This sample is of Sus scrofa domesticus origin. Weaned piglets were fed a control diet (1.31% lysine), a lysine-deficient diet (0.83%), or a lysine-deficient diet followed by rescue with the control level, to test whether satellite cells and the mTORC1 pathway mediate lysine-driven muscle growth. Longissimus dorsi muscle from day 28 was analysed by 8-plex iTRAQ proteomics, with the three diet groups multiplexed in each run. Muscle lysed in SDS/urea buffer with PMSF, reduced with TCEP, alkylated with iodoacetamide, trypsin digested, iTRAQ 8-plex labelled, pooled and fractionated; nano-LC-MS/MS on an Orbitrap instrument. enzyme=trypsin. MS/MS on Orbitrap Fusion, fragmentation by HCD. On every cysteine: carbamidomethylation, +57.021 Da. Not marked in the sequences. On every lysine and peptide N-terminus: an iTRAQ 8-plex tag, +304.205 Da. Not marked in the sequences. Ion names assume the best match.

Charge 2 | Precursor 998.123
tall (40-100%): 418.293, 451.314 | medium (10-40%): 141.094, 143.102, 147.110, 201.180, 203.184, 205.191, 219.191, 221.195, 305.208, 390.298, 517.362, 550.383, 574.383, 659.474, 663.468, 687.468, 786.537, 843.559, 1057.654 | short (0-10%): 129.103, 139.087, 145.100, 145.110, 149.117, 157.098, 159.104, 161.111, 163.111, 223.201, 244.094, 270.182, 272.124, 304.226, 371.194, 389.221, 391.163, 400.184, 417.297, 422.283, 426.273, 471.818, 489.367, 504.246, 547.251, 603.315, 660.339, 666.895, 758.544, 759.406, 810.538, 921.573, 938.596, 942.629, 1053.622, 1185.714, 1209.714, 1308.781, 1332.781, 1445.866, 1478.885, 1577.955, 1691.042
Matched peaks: y1 = 451.314, y2 = 550.383, y3 = 663.468, y4 = 810.538, y5 = 938.596, y6 = 1053.622, y8 = 1209.714, y9 = 1308.781, y11 = 1478.885, y12 = 1577.955, b1 = 418.293, b2 = 517.362, b3 = 574.383, b4 = 687.468, b5 = 786.537, b6 = 843.559, b7 = 942.629, b8 = 1057.654, b9 = 1185.714, b10 = 1332.781, b11 = 1445.866, y5-NH3 = 921.573, a1 = 390.298, a2 = 489.367, a4 = 659.474, a5 = 758.544, VG-CO internal = 129.103, VG internal = 157.098, DQ internal = 244.094, VGL internal = 270.182, GVD internal = 272.124, VGVD internal = 371.194, QFL internal = 389.221, DQF internal = 391.163, GVDQ internal = 400.184, DQFL internal = 504.246
Interpretation: IVGLVGVDQFLVK 0.99
Modifications: only the fixed ones
Intensity explained: 64%
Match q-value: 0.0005
Neutral mass: 1994.231 Da
Specificity: one end was not made by the enzyme
Stretches of unproven order: none